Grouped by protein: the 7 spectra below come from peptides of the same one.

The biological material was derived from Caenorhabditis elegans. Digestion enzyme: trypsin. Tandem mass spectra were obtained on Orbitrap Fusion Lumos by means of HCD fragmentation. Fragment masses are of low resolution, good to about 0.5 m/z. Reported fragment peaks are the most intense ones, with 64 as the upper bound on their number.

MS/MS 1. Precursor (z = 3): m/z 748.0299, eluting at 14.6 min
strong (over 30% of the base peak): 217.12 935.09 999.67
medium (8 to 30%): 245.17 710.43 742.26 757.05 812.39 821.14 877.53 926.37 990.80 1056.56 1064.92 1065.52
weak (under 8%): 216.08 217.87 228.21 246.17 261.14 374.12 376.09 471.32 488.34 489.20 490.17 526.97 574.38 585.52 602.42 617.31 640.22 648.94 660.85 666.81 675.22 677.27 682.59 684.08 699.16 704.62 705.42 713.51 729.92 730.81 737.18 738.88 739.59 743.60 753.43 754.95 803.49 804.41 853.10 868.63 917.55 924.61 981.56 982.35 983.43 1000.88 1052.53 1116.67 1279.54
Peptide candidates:
1. LMEDLQSEEDKGNHQNKVK (prob. 99%)
Annotation:
| m/z | ion |
|---|---|
| 217.12 | a2 |
| 245.17 | b2 |
| 374.12 | b3 |
| 488.34 | y4 |
| 489.20 | b4 |
| 490.17 | b4 13C |
| 526.97 | y9²⁺ |
| 602.42 | b5 |
| 648.94 | y11²⁺ |
| 710.43 | y18³⁺ |
| 742.26 | prec-H2O³⁺ |
| 753.43 | y6 |
| 757.05 | y13²⁺ |
| 812.39 | y14-NH3²⁺ or y14-H2O²⁺ |
| 821.14 | y14²⁺ |
| 877.53 | y15²⁺ |
| 924.61 | y8 |
| 935.09 | y16²⁺ or b16²⁺ |
| 999.67 | y17²⁺ |
| 1052.53 | y9 |
| 1064.92 | y18²⁺ |

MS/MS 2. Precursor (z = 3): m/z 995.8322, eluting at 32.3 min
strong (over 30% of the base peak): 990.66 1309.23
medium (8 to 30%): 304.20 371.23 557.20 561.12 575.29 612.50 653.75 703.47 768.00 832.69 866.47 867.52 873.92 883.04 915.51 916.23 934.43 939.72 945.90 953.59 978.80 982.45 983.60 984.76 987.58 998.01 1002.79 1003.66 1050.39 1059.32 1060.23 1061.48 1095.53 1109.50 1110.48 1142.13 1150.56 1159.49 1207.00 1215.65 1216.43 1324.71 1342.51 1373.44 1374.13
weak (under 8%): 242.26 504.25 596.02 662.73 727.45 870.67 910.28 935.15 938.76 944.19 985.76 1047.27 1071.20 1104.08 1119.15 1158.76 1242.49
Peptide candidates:
1. KLEGEIQAIHADLDETLNEYKAAEER (prob. 99%)
Annotation:
| m/z | ion |
|---|---|
| 242.26 | b2 |
| 304.20 | y2 |
| 371.23 | b3 |
| 504.25 | y4 |
| 557.20 | b5 or y5-H2O |
| 561.12 | y14³⁺ |
| 575.29 | y5 |
| 596.02 | b11²⁺ |
| 703.47 | y6 |
| 866.47 | y7 |
| 867.52 | y7 13C |
| 873.92 | b16-NH3²⁺ or b16-H2O²⁺ |
| 915.51 | y24³⁺ |
| 934.43 | y16²⁺ |
| 982.45 | b9 |
| 983.60 | b9 13C |
| 990.66 | prec-NH3³⁺ |
| 1002.79 | y17²⁺ |
| 1059.32 | y18²⁺ |
| 1109.50 | y9 |
| 1110.48 | y9 13C |
| 1142.13 | b20²⁺ |
| 1158.76 | y20²⁺ |

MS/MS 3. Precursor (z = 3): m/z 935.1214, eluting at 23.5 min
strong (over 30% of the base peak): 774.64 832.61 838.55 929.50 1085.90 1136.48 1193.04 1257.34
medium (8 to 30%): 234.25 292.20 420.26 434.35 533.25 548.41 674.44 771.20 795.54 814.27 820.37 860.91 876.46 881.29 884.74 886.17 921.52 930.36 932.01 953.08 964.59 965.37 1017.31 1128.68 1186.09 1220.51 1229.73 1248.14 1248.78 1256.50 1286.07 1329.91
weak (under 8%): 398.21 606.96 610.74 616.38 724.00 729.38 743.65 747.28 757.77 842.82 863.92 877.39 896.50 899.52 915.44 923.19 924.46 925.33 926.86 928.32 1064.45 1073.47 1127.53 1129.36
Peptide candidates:
1. YKQLTHQLEDAEERADQAENSLSK (prob. 99%)
Annotation:
| m/z | ion |
|---|---|
| 234.25 | y2 |
| 292.20 | b2 |
| 420.26 | b3 |
| 434.35 | y4 |
| 533.25 | b4 |
| 548.41 | y5 |
| 616.38 | b5-H2O |
| 674.44 | y12²⁺ |
| 757.77 | y20³⁺ |
| 771.20 | b6 |
| 774.64 | y14²⁺ |
| 795.54 | y21³⁺ |
| 838.55 | y22³⁺ |
| 876.46 | y8 |
| 896.50 | y16²⁺ |
| 899.52 | b7 |
| 929.50 | prec-H2O³⁺ |
| 953.08 | y17²⁺ |
| 964.59 | b16²⁺ |
| 1017.31 | y18²⁺ |
| 1085.90 | y19²⁺ |
| 1128.68 | b19²⁺ |
| 1136.48 | y20²⁺ |
| 1193.04 | y21²⁺ |
| 1256.50 | b10 or y22²⁺ |
| 1286.07 | b22²⁺ |

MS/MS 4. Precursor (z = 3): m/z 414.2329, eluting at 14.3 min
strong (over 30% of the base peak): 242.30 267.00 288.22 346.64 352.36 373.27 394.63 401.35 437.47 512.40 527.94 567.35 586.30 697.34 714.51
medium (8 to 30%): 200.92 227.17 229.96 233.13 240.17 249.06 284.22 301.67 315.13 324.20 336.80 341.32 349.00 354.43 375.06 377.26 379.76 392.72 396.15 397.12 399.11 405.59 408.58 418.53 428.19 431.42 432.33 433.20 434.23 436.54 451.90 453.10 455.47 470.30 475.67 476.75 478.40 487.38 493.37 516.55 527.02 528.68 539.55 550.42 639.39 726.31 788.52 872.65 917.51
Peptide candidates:
1. SVHEMQKIIR (prob. 90%)
Annotation:
| m/z | ion |
|---|---|
| 227.17 | b4²⁺ |
| 288.22 | y2 |
| 324.20 | b3 |
| 352.36 | y8³⁺ |
| 394.63 | y6²⁺ |
| 401.35 | y3 |
| 408.58 | prec-H2O³⁺ |
| 453.10 | b4 |
| 527.94 | y8²⁺ |
| 788.52 | y6 |
| 917.51 | y7 |

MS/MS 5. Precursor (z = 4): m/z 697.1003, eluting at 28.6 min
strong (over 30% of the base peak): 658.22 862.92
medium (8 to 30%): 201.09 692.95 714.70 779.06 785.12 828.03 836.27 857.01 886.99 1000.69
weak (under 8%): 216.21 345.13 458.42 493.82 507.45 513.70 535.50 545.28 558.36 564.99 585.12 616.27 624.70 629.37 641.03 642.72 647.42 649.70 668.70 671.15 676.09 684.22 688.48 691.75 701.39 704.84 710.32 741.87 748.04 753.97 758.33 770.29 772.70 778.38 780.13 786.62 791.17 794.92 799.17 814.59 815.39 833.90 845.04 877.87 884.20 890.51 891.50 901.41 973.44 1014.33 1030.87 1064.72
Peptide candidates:
1. SLSQEIKDLTDQLGEGGRSVHEMQK (prob. 99%)
Annotation:
| m/z | ion |
|---|---|
| 201.09 | b2 |
| 545.28 | b5 |
| 658.22 | b6 or y12²⁺ |
| 692.95 | prec-H2O⁴⁺ |
| 714.70 | y13²⁺ |
| 778.38 | y14²⁺ |
| 785.12 | y21-H2O³⁺ or y21-NH3³⁺ |
| 836.27 | y15²⁺ |
| 862.92 | y23³⁺ |
| 901.41 | b8 |
| 1000.69 | y18²⁺ |
| 1064.72 | y19²⁺ |

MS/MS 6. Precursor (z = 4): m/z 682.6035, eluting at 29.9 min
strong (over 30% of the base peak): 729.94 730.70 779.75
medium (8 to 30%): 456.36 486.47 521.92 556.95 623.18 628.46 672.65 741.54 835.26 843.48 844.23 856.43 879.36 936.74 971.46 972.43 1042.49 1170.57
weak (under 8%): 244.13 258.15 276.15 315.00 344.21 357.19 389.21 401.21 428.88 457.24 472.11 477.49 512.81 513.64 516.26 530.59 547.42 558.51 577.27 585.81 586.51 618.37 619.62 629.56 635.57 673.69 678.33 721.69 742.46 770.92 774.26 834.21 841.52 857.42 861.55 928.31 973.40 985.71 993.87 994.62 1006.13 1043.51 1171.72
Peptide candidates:
1. SRLVGDLDDAQVDVERANGVASALEK (prob. 99%)
Annotation:
| m/z | ion |
|---|---|
| 244.13 | b2 |
| 258.15 | y2-H2O |
| 276.15 | y2 |
| 357.19 | b3 |
| 389.21 | y3 |
| 428.88 | b8²⁺ |
| 456.36 | b4 |
| 457.24 | b4 13C |
| 486.47 | b9²⁺ |
| 521.92 | b10²⁺ |
| 547.42 | y5 |
| 556.95 | y16-H2O³⁺ or y16-NH3³⁺ |
| 585.81 | b11²⁺ |
| 618.37 | y6 |
| 623.18 | y12²⁺ |
| 628.46 | b6 |
| 629.56 | b6 13C |
| 672.65 | y13²⁺ |
| 729.94 | y14²⁺ |
| 741.54 | b7 |
| 779.75 | y15²⁺ |
| 843.48 | y16²⁺ |
| 856.43 | b8 |
| 857.42 | b8 13C |
| 879.36 | y17²⁺ |
| 936.74 | y18²⁺ |
| 971.46 | b9 |
| 972.43 | b9 13C |
| 1006.13 | b19²⁺ |
| 1042.49 | b10 |
| 1043.51 | b10 13C |
| 1170.57 | b11 |
| 1171.72 | b11 13C |

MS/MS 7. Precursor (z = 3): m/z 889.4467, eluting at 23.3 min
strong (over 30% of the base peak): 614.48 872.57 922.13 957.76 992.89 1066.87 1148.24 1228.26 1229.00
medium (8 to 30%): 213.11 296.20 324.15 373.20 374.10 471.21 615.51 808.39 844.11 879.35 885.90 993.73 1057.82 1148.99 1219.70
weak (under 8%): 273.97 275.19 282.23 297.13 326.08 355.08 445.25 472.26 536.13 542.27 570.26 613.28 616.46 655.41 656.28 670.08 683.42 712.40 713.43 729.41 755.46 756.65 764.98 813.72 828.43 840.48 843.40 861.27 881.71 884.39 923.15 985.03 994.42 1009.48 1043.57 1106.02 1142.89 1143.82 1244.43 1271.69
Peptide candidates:
1. VIC(cam)YFAAVGASQQEGGAEVDPNKKK (prob. 99%)
Annotation:
| m/z | ion |
|---|---|
| 213.11 | b2 |
| 373.20 | b3 |
| 536.13 | b4 |
| 614.48 | y5 |
| 615.51 | y5 13C |
| 683.42 | b5 |
| 712.40 | y6-NH3 |
| 729.41 | y6 |
| 808.39 | y15²⁺ or b7-NH3 |
| 828.43 | y7 |
| 843.40 | y16²⁺ |
| 957.76 | y8 |
| 992.89 | y20²⁺ |
| 1271.69 | y12 |

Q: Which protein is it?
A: Myosin-4 (unc-54, P02566).